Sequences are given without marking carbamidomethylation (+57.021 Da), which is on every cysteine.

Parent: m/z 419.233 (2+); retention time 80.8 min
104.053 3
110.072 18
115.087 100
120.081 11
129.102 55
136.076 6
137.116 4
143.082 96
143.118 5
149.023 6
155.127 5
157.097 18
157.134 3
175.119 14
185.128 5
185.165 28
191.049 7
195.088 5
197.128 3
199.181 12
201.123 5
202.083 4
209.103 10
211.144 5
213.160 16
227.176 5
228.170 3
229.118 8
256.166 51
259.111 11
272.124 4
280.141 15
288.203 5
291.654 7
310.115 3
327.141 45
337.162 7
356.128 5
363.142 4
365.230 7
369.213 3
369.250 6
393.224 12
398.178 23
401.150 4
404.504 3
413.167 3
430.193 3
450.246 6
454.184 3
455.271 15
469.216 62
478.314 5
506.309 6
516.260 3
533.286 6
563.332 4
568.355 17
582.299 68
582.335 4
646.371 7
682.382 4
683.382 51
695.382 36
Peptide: [Carbamyl]-VLIAAHGN
How sure: 95%
Calculated monoisotopic mass: 836.4505 Da; Precursor neutral mass: 836.451 Da; Order not fixed by the main ion series: H6-N8
Annotation:
104.053 3 ?
110.072 18 imm. H
115.087 100 a1
120.081 11 ?
129.102 55 ?
136.076 6 ?
137.116 4 ?
143.082 96 b1
143.118 5 ?
149.023 6 ?
155.127 5 ?
157.097 18 ?
157.134 3 int. IA-CO
175.119 14 ?
185.128 5 int. IA
185.165 28 ?
191.049 7 ?
195.088 5 int. HG
197.128 3 ?
199.181 12 int. LI-CO
201.123 5 ?
202.083 4 ?
209.103 10 int. AH
211.144 5 ?
213.160 16 ?
227.176 5 int. LI
228.170 3 a2
229.118 8 ?
256.166 51 b2
259.111 11 ?
272.124 4 ?
280.141 15 int. AAH
288.203 5 ?
291.654 7 y6(2+)
310.115 3 y3-NH3
327.141 45 y3
337.162 7 int. AAHG
356.128 5 ?
363.142 4 ?
365.230 7 ?
369.213 3 ?
369.250 6 b3
393.224 12 int. IAAH
398.178 23 y4
401.150 4 ?
404.504 3 ?
413.167 3 ?
430.193 3 ?
450.246 6 ?
454.184 3 ?
455.271 15 ?
469.216 62 y5
478.314 5 ?
506.309 6 ?
516.260 3 ?
533.286 6 ?
563.332 4 ?
568.355 17 ?
582.299 68 y6
582.335 4 ?
646.371 7 ?
682.382 4 ?
683.382 51 ?
695.382 36 y7

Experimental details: Sample origin: Homo sapiens. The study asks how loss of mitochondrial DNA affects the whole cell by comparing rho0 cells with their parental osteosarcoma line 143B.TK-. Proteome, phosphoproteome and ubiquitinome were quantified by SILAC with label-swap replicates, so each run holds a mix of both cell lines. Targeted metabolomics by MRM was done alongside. Experimental condition: material: cells; strain: 143B.TK- and its rho0 derivative (mixed); method: SILAC labelling, Q Exactive; silac mix: rho0 cells versus parental 143B.TK- cells. Frag. method: HCD.